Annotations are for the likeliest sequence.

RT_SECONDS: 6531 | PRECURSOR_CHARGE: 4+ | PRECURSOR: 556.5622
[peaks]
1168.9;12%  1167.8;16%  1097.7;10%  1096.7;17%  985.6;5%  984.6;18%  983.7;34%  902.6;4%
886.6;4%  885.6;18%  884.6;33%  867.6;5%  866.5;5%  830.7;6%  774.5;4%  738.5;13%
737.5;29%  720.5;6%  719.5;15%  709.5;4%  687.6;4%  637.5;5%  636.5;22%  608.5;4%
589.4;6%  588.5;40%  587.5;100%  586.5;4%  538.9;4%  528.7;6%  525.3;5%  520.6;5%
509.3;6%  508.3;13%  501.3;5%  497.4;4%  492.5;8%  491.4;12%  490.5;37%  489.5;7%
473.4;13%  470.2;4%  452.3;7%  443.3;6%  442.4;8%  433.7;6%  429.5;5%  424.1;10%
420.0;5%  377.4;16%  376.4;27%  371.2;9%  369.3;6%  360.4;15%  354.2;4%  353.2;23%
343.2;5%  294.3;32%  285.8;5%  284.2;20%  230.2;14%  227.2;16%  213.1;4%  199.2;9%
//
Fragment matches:
376.4  y1
490.5  y2
587.5  y3
294.3  y3 2+
830.7  y6
508.3  b2
636.5  b3
737.5  b4
884.6  b5
983.7  b6
1096.7  b7
1167.8  b8
473.4  y2-NH3
719.5  b4-H2O
866.5  b5-H2O
608.5  a3
709.5  a4
491.4  y2 isotope
588.5  y3 isotope
637.5  b3 isotope
738.5  b4 isotope
885.6  b5 isotope
984.6  b6 isotope
1097.7  b7 isotope
1168.9  b8 isotope
Possible sequences: {"(tmt)-FMQTFVLAPEGSVPNK(tmt)": 0.99}
PTMs: a TMT 6/10/11-plex tag on the N-terminus and a TMT 6/10/11-plex tag on K16 | Precursor mass error: +1.0 ppm | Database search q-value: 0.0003 | Taxon: Homo sapiens | Measured neutral mass: 2222.220 Da | Order taken from the database: F1-M2, P9-E10, G11-V13

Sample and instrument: This one is from Homo sapiens. The peptides come from proteins digested with trypsin. The instrument in this experiment was Orbitrap Fusion; ions were fragmented by HCD. Fragment masses are of low resolution, good to about 0.5 m/z.